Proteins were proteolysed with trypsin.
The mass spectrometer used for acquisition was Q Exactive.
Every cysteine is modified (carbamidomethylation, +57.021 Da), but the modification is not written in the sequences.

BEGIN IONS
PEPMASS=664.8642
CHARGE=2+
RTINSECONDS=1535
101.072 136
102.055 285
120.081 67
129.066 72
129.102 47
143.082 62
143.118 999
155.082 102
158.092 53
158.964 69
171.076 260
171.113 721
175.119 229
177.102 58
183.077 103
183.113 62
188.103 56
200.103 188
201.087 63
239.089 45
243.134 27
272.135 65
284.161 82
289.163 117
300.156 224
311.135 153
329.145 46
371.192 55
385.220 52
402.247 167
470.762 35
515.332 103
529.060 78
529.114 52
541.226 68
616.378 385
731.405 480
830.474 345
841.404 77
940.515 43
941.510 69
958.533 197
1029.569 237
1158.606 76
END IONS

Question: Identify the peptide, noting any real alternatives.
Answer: GLEAQVDTILNR, probability 99%

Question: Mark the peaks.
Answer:
175.119,y1 +R
289.163,y2 +N
402.247,y3 +L
515.332,y4 +I
616.378,y5 +T
731.405,y6 +D
830.474,y7 +V
958.533,y8 +Q
1029.569,y9 +A
1158.606,y10 +E
171.113,b2 +GL
300.156,b3 +E
371.192,b4 +A
158.092,y1-17
272.135,y2-17
385.220,y3-17
940.515,y8-18
941.510,y8-17
470.762,y8-18^2+
143.118,a2
183.077,int. EA-18
200.103,int. AQ
201.087,int. EA
243.134,int. LE
311.135,int. EAQ-18
329.145,int. EAQ
101.072,Q immonium
102.055,E immonium

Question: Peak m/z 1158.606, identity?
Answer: The peak at m/z 1158.606 comes from y10, that is, the last 10 residues (EAQVDTILNR), charge 1+.

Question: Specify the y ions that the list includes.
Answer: y1, y2, y3, y4, y5, y6, y7, y8, y9 and y10.

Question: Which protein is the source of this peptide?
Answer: Collagen alpha-3(VI) chain (COL6A3, A0A5F5PTP6), residues 1963 to 1974.